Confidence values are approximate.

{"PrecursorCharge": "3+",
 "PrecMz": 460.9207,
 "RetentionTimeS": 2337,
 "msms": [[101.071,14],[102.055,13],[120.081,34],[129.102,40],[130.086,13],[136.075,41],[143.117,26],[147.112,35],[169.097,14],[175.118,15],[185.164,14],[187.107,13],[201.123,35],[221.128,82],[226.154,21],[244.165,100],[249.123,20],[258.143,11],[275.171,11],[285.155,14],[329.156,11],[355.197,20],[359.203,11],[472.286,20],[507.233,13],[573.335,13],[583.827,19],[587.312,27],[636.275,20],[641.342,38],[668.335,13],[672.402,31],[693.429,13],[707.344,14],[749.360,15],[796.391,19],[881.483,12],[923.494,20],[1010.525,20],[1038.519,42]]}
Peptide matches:
#1 VN[Deamidated]GRPLEQIEPK, possible
Measured neutral mass: 1379.740 Da
Fragment annotation: y1 = 147.112 | y2 = 244.165 | y3 2+ = 187.107 | y10 2+ = 583.827 | y11 2+ = 641.342 | y1-H2O = 129.102 | y1-NH3 = 130.086 | y2-H2O = 226.154 | y3-H2O = 355.197 | int(N[Deamidated]GR) = 329.156 | immonium Q = 101.071 | immonium E = 102.055

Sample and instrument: The sample was taken from Drosophila melanogaster. Protease: trypsin. MS2 spectra: HCD, acquired on Q Exactive.